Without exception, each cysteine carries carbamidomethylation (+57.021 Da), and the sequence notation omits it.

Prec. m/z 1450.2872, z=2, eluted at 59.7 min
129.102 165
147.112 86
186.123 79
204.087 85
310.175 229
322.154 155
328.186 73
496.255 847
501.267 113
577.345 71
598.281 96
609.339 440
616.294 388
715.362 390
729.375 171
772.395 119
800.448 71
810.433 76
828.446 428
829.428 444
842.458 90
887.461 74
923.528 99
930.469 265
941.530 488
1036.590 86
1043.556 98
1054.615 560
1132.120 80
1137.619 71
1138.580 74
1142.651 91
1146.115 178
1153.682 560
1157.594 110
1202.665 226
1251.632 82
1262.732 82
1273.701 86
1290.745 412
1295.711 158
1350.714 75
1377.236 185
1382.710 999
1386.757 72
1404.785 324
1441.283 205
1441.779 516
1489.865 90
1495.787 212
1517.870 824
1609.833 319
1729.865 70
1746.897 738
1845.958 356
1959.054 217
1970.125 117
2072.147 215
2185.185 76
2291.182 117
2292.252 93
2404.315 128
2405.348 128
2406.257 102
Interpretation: VSEGKDVLLLVHNLPQNLTGYIWYK
Assignment confidence: 0.99
Modified residues: none | Error: -1.6 ppm | Explained intensity: 89% | Cleavages seen: 19 of 24 | Measured neutral mass: 2898.560 Da | Residues whose order the peaks leave open: V1-K5, P15-Q16
Interpreted peaks: [(1382.710, "y11+"), (496.255, "y3+"), (1517.870, "b14+"), (1746.897, "y14+"), (1054.615, "b10+"), (1153.682, "b11+"), (1441.779, "p-NH3++"), (941.530, "b9+"), (829.428, "y6+"), (609.339, "y4+"), (828.446, "b8+"), (1290.745, "b12+"), (715.362, "b7+"), (616.294, "b6+"), (1845.958, "y15+"), (1404.785, "b13+"), (1609.833, "y13+"), (930.469, "y7+"), (310.175, "y2+"), (1202.665, "b22++"), (1959.054, "y16+"), (2072.147, "y17+"), (1495.787, "y12+"), (1441.283, "p-H2O++"), (1377.236, "b24++"), (1146.115, "b21++"), (129.102, "y1-H2O+"), (1295.711, "b23++"), (2404.315, "b22+"), (772.395, "y5+"), (1970.125, "b18+"), (501.267, "b5+"), (1157.594, "y9+"), (923.528, "b9-H2O+"), (1043.556, "y8+"), (598.281, "b6-H2O+"), (1142.651, "y19++"), (1489.865, "a14+"), (147.112, "y1+"), (1273.701, "b12-NH3+"), (186.123, "int(GK)"), (810.433, "b8-H2O+"), (328.186, "int(DVL)"), (1386.757, "b13-H2O+"), (1137.619, "b21-NH3++"), (800.448, "a8+"), (1729.865, "y14-NH3+")]

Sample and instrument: The sample originates from Homo sapiens. Digestion enzyme: trypsin. Precursors were fragmented using HCD.